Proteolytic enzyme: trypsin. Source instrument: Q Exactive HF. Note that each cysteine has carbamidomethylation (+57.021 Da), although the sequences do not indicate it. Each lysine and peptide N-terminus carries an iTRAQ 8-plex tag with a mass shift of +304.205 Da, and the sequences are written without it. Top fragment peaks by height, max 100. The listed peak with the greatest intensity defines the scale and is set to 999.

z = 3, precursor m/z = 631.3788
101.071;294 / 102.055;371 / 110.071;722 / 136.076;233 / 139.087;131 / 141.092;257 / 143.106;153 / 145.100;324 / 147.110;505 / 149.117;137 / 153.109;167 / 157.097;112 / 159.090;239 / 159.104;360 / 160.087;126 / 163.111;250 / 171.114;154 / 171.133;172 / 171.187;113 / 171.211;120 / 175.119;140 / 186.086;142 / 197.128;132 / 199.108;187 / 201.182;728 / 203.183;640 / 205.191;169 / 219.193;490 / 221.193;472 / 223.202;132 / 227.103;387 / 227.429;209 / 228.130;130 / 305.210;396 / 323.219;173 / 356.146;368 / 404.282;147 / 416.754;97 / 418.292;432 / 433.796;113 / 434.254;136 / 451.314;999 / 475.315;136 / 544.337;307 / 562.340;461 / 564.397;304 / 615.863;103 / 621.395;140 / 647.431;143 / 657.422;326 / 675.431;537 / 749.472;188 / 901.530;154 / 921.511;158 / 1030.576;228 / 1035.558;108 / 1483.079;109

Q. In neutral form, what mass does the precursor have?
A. Computed: 1891.115 Da. Method: (m/z − 1.00728) × 3.

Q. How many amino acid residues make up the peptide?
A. 12 residues.

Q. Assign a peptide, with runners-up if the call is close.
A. LGSLPEEIGQLK
Reliability: high, 99%

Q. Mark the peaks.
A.
451.314  y1
564.397  y2
749.472  y4
418.292  b1
475.315  b2
562.340  b3
675.431  b4
901.530  b6
1030.576  b7
544.337  b3-18
657.422  b4-18
647.431  a4
101.071  imm Q
102.055  imm E
305.210  whole tag

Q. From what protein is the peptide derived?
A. Calponin-homology (CH) domain-containing protein (A0A8C2SEN2), residues 172 to 183; the same sequence is also encoded elsewhere (other genes: 1).

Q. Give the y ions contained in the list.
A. y1, y2 and y4.